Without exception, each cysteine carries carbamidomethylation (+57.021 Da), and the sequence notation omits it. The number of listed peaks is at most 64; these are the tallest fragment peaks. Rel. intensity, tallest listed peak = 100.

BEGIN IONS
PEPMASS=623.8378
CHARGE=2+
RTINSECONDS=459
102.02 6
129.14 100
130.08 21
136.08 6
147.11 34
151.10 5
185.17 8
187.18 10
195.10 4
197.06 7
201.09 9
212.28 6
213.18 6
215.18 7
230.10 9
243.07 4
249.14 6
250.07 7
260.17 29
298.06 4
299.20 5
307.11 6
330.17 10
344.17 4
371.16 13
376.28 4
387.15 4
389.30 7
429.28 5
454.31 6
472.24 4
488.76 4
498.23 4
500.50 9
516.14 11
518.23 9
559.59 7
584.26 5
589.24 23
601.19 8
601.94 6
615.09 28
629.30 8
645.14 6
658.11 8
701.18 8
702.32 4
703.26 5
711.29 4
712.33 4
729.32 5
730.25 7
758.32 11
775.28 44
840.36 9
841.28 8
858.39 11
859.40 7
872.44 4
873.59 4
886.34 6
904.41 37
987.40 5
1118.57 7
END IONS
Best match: KTIEWAEEIK, very high, 99%
Monoisotopic mass: 1245.6605 Da | Precursor error: +0.4 ppm | Bond coverage: 9 of 9 | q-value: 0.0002 | Measured neutral mass: 1245.661 Da | Stretches of unproven order: none
Matched peaks: [(129.14, "y1-H2O"), (147.11, "y1"), (213.18, "b2-NH3"), (230.10, "b2"), (243.07, "y2-NH3"), (260.17, "y2"), (330.17, "b5^2"), (371.16, "y3-H2O"), (389.30, "y3"), (454.31, "b4-H2O"), (472.24, "b4"), (500.50, "y8-H2O^2"), (518.23, "y4"), (589.24, "y5"), (615.09, "prec-H2O^2"), (711.29, "b6-H2O"), (712.33, "b6-NH3"), (729.32, "b6"), (758.32, "y6-NH3"), (775.28, "y6"), (840.36, "b7-H2O"), (858.39, "b7"), (859.40, "b7 isotope"), (886.34, "y7-H2O"), (904.41, "y7"), (987.40, "b8"), (1118.57, "y9")]

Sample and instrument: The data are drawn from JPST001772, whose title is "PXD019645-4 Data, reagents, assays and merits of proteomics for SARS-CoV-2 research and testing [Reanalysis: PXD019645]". Spectral libraries for DIA and PRM assays of viral proteins were also generated. Cell lysates digested, fractionated, analysed by LC-MS/MS on an Orbitrap Fusion Lumos. Cleavage enzyme: trypsin. The instrument in this experiment was Orbitrap Fusion Lumos. Low-resolution MS/MS; allow 0.5 m/z on fragment masses.